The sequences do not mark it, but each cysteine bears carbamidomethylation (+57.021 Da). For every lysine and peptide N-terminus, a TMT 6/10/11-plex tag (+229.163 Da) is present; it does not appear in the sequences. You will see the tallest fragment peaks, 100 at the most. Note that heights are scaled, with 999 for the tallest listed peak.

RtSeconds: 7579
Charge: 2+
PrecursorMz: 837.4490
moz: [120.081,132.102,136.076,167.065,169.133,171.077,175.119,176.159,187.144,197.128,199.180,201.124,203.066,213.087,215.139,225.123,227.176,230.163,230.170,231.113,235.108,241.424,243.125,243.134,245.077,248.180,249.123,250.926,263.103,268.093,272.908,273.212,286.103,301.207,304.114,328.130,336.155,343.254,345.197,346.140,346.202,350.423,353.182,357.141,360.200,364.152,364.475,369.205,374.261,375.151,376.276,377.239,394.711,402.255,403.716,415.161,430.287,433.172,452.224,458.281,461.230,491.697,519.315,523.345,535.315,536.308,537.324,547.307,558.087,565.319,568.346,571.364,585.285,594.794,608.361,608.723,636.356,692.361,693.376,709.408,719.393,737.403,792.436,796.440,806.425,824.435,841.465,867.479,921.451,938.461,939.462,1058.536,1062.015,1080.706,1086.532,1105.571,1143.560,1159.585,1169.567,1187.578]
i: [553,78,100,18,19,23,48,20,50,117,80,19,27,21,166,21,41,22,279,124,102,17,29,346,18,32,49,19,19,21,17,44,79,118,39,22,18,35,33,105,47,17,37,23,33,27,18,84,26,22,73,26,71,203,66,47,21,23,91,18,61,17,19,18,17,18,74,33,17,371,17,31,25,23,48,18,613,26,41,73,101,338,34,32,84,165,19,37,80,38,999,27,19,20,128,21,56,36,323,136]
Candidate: ATYATSDFTLLEL
Estimated probability: 0.99
Lower-ranked matches: none found
PTMs: only the fixed ones
Mass error: +4.3 ppm
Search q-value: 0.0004
Protein: Protease 1 (P15636)
Protein positions: 312-324
Taxon: Achromobacter lyticus
Neutral mass: 1672.883 Da
Fragment assignments:
m/z 132.102: y(1)
m/z 301.207: b(1)
m/z 402.255: b(2)
m/z 565.319: b(3)
m/z 636.356: b(4)
m/z 737.403: b(5)
m/z 824.435: b(6)
m/z 939.462: b(7)
m/z 1086.532: b(8)
m/z 1187.578: b(9)
m/z 243.134: y(2)-H2O
m/z 547.307: b(3)-H2O
m/z 719.393: b(5)-H2O
m/z 806.425: b(6)-H2O
m/z 921.451: b(7)-H2O
m/z 1169.567: b(9)-H2O
m/z 273.212: a(1)
m/z 374.261: a(2)
m/z 537.324: a(3)
m/z 608.361: a(4)
m/z 709.408: a(5)
m/z 796.440: a(6)
m/z 1058.536: a(8)
m/z 1159.585: a(9)
m/z 187.144: int. TL-CO
m/z 197.128: int. TL-H2O
m/z 199.180: int. LL-CO
m/z 203.066: int. SD
m/z 215.139: int. TL
m/z 227.176: int. LL
m/z 231.113: int. FT-H2O
m/z 235.108: int. YA
m/z 249.123: int. FT
m/z 263.103: int. DF
m/z 286.103: int. TSD-H2O
m/z 304.114: int. TSD
m/z 336.155: int. TYA
m/z 346.140: int. DFT-H2O
m/z 364.152: int. DFT
m/z 375.151: int. ATSD
m/z 120.081: Imm-F
m/z 136.076: Imm-Y
m/z 230.170: cleaved tag

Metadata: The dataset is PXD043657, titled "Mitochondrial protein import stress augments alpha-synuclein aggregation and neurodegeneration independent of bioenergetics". In terms of species, the sample is from Mus musculus. Recorded for this sample: material: spinal cord, Triton X-100 insoluble fraction; extract: 0.5% Triton X-100 insoluble fraction. Cleaved with trypsin. Data acquired on Orbitrap Fusion Lumos.